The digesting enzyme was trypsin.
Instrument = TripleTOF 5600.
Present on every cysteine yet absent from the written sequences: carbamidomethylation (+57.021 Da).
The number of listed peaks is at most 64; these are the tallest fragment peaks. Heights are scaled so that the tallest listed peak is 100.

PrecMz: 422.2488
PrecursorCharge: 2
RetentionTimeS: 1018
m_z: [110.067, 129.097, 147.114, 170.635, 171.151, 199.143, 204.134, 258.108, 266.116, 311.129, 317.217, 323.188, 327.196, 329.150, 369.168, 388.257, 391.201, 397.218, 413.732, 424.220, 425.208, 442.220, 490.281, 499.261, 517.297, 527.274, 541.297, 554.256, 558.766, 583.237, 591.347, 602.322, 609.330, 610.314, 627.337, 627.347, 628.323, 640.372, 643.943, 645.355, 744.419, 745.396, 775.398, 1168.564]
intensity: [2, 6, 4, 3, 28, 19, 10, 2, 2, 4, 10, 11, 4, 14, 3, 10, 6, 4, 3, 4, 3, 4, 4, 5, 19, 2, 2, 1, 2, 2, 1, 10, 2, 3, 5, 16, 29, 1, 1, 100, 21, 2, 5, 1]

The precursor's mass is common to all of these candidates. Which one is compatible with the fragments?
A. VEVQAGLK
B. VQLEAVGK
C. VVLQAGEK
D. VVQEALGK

Chosen: D (VVQEALGK).

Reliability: 99%
Peaks accounted for: y1 = 147.11 | a2 = 171.15 | b2 = 199.14 | y2 = 204.13 | int(QE) = 258.11 | y3 = 317.22 | y6++ = 323.19 | y4 = 388.26 | p-NH3++ = 413.73 | y5 = 517.30 | b5 = 527.27 | y6-H2O = 627.35 | y6-NH3 = 628.32 | b6 = 640.37 | y6 = 645.36 | y7 = 744.42